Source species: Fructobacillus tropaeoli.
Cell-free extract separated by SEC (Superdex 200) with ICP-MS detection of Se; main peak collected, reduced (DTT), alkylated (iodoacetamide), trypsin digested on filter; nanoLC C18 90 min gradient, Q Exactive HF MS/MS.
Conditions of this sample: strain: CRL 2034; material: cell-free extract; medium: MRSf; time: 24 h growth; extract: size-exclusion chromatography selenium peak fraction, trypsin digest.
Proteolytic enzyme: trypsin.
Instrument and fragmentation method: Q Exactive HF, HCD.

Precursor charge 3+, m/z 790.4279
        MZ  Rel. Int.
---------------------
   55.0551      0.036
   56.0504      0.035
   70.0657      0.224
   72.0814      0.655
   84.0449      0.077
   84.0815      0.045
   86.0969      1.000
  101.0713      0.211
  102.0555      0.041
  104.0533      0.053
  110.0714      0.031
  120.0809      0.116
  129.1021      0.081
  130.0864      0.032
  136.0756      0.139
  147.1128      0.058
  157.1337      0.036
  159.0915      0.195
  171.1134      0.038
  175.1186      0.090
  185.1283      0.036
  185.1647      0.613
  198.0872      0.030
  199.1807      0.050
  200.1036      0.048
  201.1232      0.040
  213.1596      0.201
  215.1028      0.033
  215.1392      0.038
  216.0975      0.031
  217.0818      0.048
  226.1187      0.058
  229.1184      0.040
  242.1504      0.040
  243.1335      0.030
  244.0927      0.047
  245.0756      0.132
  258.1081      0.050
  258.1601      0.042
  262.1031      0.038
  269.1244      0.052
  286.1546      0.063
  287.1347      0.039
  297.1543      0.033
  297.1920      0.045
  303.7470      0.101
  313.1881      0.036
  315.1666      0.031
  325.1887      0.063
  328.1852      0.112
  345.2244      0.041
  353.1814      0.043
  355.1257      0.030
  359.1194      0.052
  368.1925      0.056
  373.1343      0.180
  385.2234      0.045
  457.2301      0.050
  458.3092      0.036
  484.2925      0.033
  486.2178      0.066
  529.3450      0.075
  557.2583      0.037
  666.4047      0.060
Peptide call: LVDEQLAQSVWVSTFHALAVR
P(correct): 90%
Molecular formula: C108H169N29O31
Calculated monoisotopic mass: 2368.2539 Da
Precursor error: +3.3 ppm
Intensity explained: 77%
Bond coverage: 8 of 20
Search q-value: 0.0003
Stretches of unproven order: L1-V2, Q5-F15, A19-V20
Annotated peaks: 175.1186: y1, 345.2244: y3, 458.3092: y4, 529.3450: y5, 666.4047: y6, 213.1596: b2, 328.1852: b3, 457.2301: b4, 325.1887: y6-17^2+, 185.1647: a2, 157.1337: int(LA-28), 171.1134: int(AV), 185.1283: int(LA), 198.0872: int(QS-18), 200.1036: int(AQ), 215.1028: int(VD), 216.0975: int(QS), 217.0818: int(DE-28), 242.1504: int(QL), 245.0756: int(DE), 258.1081: int(EQ), 258.1601: int(VW-28), 269.1244: int(AQS-18), 286.1546: int(VW), 287.1347: int(AQS), 297.1543: int(QSV-18), 313.1881: int(QLA), 315.1666: int(QSV), 355.1257: int(DEQ-18), 373.1343: int(DEQ), 385.2234: int(VWV), 486.2178: int(DEQL), 72.0814: immonium V, 84.0449: immonium E-18, 86.0969: immonium L/I, 101.0713: immonium Q, 102.0555: immonium E, 110.0714: immonium H, 120.0809: immonium F, 159.0915: immonium W